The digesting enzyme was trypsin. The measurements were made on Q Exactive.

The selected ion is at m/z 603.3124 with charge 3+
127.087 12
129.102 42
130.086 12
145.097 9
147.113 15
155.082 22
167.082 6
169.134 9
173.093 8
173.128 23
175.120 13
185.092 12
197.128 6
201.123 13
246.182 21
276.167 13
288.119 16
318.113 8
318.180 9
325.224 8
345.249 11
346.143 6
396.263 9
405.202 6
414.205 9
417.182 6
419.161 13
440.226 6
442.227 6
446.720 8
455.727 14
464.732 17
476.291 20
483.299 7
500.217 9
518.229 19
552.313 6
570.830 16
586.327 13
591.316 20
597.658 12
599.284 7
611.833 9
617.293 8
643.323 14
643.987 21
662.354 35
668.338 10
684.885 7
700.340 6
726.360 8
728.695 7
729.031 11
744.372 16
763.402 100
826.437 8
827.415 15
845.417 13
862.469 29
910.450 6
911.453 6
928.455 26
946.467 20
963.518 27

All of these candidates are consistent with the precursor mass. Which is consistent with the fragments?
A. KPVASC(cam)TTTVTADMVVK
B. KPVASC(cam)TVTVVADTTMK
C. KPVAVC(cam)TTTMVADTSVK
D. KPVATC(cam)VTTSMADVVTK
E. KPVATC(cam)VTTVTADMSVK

KPVASC(cam)TTTVTADMVVK, option A. b and y ions matched: 16 for A, 6 for B, 4 for C, 4 for D and 4 for E.

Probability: 99%
Peak assignments: {"147.113": "y1", "246.182": "y2", "345.249": "y3", "173.128": "y3^2", "476.291": "y4", "591.316": "y5", "662.354": "y6", "763.402": "y7", "862.469": "y8", "963.518": "y9", "325.224": "b3", "396.263": "b4", "643.323": "b6", "744.372": "b7", "845.417": "b8", "946.467": "b9", "129.102": "y1-H2O", "130.086": "y1-NH3", "726.360": "b7-H2O", "827.415": "b8-H2O", "414.205": "b8-H2O^2", "928.455": "b9-H2O", "464.732": "b9-H2O^2", "145.097": "internal TA-CO", "155.082": "internal TA-H2O", "169.134": "internal PV-CO", "173.093": "internal TA", "197.128": "internal PV", "201.123": "internal TV", "288.119": "internal TAD", "318.113": "internal ADM", "346.143": "internal DMV", "417.182": "internal ADMV", "419.161": "internal TADM"}